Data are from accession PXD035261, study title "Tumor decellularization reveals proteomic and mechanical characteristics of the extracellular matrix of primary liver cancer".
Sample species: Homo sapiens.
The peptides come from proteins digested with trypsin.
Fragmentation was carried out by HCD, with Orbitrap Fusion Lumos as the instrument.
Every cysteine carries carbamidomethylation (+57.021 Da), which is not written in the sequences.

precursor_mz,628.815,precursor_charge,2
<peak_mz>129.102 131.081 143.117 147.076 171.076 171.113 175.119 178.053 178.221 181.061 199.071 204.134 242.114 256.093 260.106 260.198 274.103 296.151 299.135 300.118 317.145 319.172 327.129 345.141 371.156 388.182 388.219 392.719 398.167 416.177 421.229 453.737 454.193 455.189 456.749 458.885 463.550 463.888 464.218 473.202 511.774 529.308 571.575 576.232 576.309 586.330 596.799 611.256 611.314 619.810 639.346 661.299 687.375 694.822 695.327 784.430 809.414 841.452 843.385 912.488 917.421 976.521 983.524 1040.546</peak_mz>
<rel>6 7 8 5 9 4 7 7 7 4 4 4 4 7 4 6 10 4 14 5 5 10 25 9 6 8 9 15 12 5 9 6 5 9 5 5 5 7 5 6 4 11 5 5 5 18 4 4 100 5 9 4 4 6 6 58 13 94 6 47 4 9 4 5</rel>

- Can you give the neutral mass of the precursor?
  Neutral mass = 2 × (m/z − 1.00728) = 1255.615 Da.

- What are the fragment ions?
  y1 +R (175.119); y3 +GS (319.172); y5 +PI (529.308); y6 +G (586.330); y7 +T (687.375); y8 +P (784.430); y8++ (392.719); y9 +G (841.452); y9++ (421.229); y10 +A (912.488); y10++ (456.749); y11 +A (983.524); y12 +G (1040.546); b3 +ESG (274.103); b4 +A (345.141); b5 +A (416.177); b6 +G (473.202); y12-H2O++ (511.774); b2-H2O (199.071); b3-H2O (256.093); b4-H2O (327.129); b5-H2O (398.167); b6-H2O (455.189); a4 (317.145); a5 (388.182); prec-H2O++ (619.810); int(IG-CO) (143.117); int(IG) (171.113)

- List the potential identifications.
  ESGAAGPTGPIGSR
Probability correct: 0.99